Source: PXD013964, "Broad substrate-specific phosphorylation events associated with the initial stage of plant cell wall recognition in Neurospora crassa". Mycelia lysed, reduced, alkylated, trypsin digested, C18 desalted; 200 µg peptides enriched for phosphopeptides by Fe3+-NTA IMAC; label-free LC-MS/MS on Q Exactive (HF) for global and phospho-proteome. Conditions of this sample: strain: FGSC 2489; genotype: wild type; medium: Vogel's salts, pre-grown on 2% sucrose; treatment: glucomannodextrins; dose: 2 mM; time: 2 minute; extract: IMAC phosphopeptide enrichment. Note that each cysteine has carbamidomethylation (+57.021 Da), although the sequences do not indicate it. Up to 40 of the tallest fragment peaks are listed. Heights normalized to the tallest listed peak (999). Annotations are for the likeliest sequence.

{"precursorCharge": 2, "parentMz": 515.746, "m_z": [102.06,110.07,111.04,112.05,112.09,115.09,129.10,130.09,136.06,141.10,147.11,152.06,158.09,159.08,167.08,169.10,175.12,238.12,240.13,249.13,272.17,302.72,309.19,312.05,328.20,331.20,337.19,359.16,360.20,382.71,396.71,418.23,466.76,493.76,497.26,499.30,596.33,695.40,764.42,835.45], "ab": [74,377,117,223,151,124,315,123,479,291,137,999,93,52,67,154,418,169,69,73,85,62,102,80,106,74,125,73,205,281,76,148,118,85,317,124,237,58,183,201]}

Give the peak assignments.
y1 (175.12); y3 (360.20); y4 (497.26); y4^2 (249.13); y5 (596.33); y6 (695.40); b2 (169.10); y1-NH3 (158.09); y7-H3PO4 (764.42); y7-H3PO4^2 (382.71); y8-H3PO4 (835.45); y8-H3PO4^2 (418.23); b3-H3PO4 (238.12); b4-H3PO4 (337.19); a2 (141.10); precursor-H3PO4^2 (466.76); imm H (110.07); imm R-NH3 (112.09)

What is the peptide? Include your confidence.
PAS(+79.97)VVHGQR (secure, 99%)